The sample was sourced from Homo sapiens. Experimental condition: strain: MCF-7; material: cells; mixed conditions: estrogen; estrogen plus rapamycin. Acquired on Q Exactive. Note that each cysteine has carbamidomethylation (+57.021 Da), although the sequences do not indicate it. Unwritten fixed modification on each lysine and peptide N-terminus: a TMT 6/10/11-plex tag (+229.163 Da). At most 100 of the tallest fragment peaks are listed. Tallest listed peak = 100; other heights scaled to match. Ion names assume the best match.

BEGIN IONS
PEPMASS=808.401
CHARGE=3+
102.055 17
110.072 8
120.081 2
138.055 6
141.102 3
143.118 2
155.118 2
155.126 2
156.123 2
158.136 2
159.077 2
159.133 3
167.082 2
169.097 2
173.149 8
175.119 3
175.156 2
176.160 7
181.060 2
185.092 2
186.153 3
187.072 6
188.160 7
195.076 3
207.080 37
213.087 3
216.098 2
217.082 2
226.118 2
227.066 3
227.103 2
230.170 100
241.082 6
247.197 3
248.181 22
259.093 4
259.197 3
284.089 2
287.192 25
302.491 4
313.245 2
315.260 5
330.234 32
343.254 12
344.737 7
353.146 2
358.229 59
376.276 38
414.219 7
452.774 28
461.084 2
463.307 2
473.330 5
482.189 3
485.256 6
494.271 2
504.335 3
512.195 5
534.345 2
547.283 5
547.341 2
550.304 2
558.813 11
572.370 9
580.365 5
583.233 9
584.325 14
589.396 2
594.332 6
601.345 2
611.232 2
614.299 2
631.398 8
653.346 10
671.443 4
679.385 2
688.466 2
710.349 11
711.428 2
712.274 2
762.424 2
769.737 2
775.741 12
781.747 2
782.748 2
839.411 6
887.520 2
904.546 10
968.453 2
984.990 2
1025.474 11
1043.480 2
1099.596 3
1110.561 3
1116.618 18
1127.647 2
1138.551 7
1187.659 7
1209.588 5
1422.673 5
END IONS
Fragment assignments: 376.276 -> y1; 589.396 -> y3; 688.466 -> y4; 344.737 -> y4++; 904.546 -> y6; 452.774 -> y6++; 1116.618 -> y8; 558.813 -> y8++; 1187.659 -> y9; 594.332 -> y9++; 679.385 -> y11++; 287.192 -> b1; 358.229 -> b2; 584.325 -> b4; 572.370 -> y3-NH3; 671.443 -> y4-NH3; 887.520 -> y6-NH3; 1099.596 -> y8-NH3; 550.304 -> y8-NH3++; 653.346 -> b5-H3PO4; 839.411 -> b7-H3PO4; 968.453 -> b8-H3PO4; 1025.474 -> b9-H3PO4; 1138.551 -> b10-H3PO4; 1209.588 -> b11-H3PO4; 259.197 -> a1; 330.234 -> a2; 775.741 -> precursor-H3PO4+++; 141.102 -> int AP-CO; 159.077 -> int GE-CO; 169.097 -> int AP; 185.092 -> int PD-CO; 187.072 -> int GE; 213.087 -> int PD; 217.082 -> int SE; 227.103 -> int PE; 241.082 -> int EE-H2O; 259.093 -> int EE; 102.055 -> E immonium; 230.170 -> intact tag
Match: GAPES[Phospho]GEEGLAPDSEVGRK
Estimated probability: 0.99
Molecular formula: C93[13C]8H166N25[15N]2O39P
Calculated monoisotopic mass: 2422.1783 Da
Share of listed intensity explained: 65%
Bond coverage: 10 of 18
Protein match: Transcriptional repressor RHIT (ZNF205, O95201)
Taxon: Homo sapiens
Precursor neutral mass: 2422.181 Da
Residues the ladder does not order: P3-E4, S5-E8, G9-L10, P12-D13, S14-E15, G17-R18